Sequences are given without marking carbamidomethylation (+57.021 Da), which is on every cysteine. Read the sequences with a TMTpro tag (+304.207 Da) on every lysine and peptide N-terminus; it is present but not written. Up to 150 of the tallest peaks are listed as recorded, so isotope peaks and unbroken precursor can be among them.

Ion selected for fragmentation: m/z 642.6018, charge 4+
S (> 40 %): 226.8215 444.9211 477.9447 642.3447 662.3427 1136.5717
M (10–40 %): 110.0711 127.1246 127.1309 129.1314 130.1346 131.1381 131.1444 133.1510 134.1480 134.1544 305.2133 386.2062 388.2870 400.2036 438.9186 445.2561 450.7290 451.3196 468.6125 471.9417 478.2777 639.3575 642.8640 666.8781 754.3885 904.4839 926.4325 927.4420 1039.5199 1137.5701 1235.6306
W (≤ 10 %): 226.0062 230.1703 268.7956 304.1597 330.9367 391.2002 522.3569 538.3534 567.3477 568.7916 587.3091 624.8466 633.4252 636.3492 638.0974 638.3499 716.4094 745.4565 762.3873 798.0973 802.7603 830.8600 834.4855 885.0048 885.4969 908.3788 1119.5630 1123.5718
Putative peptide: QNDHTKVPLGDDAFVFR
Probability: 99%
Modified residues: only the fixed ones
Calculated monoisotopic mass: 2566.3789 Da
Error: -0.3 ppm
Share of listed intensity explained: 64%
Cleavages seen: 9 of 16
Protein match: Thiamine-monophosphate kinase (thiL, Q6MP56)
Residues: 21-37
Protein's organism: Bdellovibrio bacteriovorus
Measured neutral mass: 2566.378 Da
Order not shown by the fragments: Q1-D3, G10-D11, A13-R17
Peaks accounted for: 1136.5717 (y(10)), 477.9447 (b(7)³⁺), 444.9211 (b(6)³⁺), 662.3427 (b(3)), 305.2133 (whole tag), 1137.5701 (y(10) iso1), 130.1346 (tag reporter), 133.1510 (tag reporter), 400.2036 (b(4)²⁺), 639.3575 (y(5)), 131.1444 (tag reporter), 926.4325 (y(8)), 127.1309 (tag reporter), 134.1544 (tag reporter), 134.1480 (tag reporter), 131.1381 (tag reporter), 129.1314 (tag reporter), 445.2561 (b(6)³⁺ iso1), 478.2777 (b(7)³⁺ iso1), 127.1246 (tag reporter), 450.7290 (b(5)²⁺), 754.3885 (y(6)), 110.0711 (imm H), 1235.6306 (y(11)), 666.8781 (b(6)²⁺), 1039.5199 (y(9)), 927.4420 (y(8) iso1), 638.0974 (parent-H2O⁴⁺), 638.3499 (parent-NH3⁴⁺), 716.4094 (b(7)²⁺), 633.4252 (int. TKV), 391.2002 (b(4)-H2O²⁺), 834.4855 (y(12)²⁺), 885.0048 (y(13)²⁺), 568.7916 (y(10)²⁺)

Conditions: Material from Bdellovibrio bacteriovorus HD100 was analysed. Conditions of this sample: strain: HD100 and K-12 MG1655; material: cell pellet; genotype: wild type; medium: Ca/HEPES buffer. Proteins were digested with trypsin. MS instrument: Orbitrap Fusion Lumos.